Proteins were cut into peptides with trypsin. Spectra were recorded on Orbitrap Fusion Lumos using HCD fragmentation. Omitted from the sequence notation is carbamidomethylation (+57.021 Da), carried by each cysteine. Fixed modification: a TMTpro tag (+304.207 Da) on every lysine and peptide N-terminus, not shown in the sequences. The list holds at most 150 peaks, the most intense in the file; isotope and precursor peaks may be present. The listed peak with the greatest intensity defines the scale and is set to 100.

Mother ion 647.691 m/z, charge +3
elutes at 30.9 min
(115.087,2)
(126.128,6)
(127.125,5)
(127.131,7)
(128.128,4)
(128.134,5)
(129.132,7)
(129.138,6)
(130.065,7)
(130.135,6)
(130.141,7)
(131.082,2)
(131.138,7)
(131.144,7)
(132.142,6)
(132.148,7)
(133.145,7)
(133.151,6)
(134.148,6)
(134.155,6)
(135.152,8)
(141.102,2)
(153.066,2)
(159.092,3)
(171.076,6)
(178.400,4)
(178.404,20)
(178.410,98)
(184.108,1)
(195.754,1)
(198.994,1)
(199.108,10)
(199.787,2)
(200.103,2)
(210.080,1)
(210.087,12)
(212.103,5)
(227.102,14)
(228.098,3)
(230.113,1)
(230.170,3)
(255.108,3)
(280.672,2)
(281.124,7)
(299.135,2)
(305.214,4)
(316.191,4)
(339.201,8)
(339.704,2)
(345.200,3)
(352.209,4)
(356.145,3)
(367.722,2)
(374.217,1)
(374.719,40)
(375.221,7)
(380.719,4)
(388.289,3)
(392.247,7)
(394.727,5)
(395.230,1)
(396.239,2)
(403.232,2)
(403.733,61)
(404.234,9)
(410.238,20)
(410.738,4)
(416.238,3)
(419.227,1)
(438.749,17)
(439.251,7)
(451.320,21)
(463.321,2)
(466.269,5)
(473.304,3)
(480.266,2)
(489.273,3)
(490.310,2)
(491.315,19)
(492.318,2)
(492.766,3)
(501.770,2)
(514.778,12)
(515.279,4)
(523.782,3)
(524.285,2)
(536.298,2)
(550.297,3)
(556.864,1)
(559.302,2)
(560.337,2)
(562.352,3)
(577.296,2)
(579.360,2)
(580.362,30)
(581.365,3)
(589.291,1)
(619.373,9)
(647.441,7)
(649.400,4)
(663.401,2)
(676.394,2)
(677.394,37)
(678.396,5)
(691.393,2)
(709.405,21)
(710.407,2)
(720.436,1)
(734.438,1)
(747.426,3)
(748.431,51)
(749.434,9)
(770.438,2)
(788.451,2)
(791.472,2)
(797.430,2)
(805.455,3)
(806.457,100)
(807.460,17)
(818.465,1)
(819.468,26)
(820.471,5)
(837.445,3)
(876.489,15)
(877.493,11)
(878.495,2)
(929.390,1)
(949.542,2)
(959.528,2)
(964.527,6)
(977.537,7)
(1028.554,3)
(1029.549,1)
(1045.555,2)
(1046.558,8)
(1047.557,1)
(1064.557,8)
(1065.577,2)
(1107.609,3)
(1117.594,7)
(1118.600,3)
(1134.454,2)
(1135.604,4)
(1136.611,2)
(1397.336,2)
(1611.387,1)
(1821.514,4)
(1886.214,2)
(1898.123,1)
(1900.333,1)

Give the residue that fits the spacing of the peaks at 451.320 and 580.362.
The distance between the peaks is 129.042, which fits the residue mass of glutamate (E), 129.043.

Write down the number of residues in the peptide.
It contains 13 residues.

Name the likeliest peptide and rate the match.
{"SVWAAGTSAPEEK": 0.99}

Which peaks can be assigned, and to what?
451.320 y1, 580.362 y2, 709.405 y3, 806.457 y4, 403.733 y4++, 964.527 y6, 1065.577 y7, 392.247 b1, 491.315 b2, 677.394 b3, 748.431 b4, 819.468 b5, 876.489 b6, 977.537 b7, 1135.604 b9, 562.352 y2-H2O, 691.393 y3-H2O, 788.451 y4-H2O, 394.727 y4-H2O++, 473.304 b2-H2O, 959.528 b7-H2O, 1046.558 b8-H2O, 1117.594 b9-H2O, 463.321 a2, 649.400 a3, 720.436 a4, 791.472 a5, 949.542 a7, 1107.609 a9, 199.108 int. PE-CO, 200.103 int. AAG, 212.103 int. AGT-H2O, 227.102 int. PE, 230.113 int. AGT, 356.145 int. PEE, 159.092 imm W, 305.214 tag ion, 126.128 reporter ion, 127.125 reporter ion, 127.131 reporter ion, 128.128 reporter ion, 128.134 reporter ion, 129.132 reporter ion, 129.138 reporter ion, 130.135 reporter ion, 130.141 reporter ion, 131.138 reporter ion, 131.144 reporter ion, 132.142 reporter ion, 132.148 reporter ion, 133.145 reporter ion, 133.151 reporter ion, 134.148 reporter ion, 134.155 reporter ion, 135.152 reporter ion, 395.230 y4-H2O++ iso1, 404.234 y4++ iso1, 492.318 b2 iso1, 581.365 y2 iso1, 678.396 b3 iso1, 710.407 y3 iso1, 749.434 b4 iso1, 807.460 y4 iso1, 820.471 b5 iso1, 877.493 b6 iso1, 878.495 b6 iso2, 1047.557 b8-H2O iso1, 1118.600 b9-H2O iso1, 1136.611 b9 iso1